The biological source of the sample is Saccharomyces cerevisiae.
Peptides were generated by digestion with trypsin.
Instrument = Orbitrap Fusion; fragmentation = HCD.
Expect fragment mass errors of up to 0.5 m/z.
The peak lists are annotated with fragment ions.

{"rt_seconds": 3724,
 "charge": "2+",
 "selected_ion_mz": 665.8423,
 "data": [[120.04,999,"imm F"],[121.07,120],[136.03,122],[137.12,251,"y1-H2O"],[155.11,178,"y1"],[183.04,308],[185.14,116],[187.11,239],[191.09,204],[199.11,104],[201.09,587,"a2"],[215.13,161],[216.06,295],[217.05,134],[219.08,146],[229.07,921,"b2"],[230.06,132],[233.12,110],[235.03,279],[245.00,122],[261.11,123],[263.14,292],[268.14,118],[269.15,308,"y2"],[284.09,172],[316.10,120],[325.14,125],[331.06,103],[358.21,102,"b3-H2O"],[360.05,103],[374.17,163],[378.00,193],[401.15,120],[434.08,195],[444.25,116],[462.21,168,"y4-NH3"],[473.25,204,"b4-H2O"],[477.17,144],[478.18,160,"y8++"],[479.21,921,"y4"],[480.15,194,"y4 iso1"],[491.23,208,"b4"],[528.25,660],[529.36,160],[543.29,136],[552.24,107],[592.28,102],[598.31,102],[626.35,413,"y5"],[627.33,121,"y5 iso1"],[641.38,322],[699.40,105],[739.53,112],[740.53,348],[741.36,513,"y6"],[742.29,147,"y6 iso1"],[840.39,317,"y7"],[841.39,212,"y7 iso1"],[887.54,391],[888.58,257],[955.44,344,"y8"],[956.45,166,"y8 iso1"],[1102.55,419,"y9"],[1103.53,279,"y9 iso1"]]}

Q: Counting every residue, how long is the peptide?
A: The peptide is 11 residues long.

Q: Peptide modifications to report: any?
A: Reportable modification: yes; a heavy SILAC label on K11.

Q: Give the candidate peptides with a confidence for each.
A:
1. IDFDVDFPINK(+8.01) [99%]

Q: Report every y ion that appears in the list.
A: y1, y2, y4, y5, y6, y7, y8 and y9.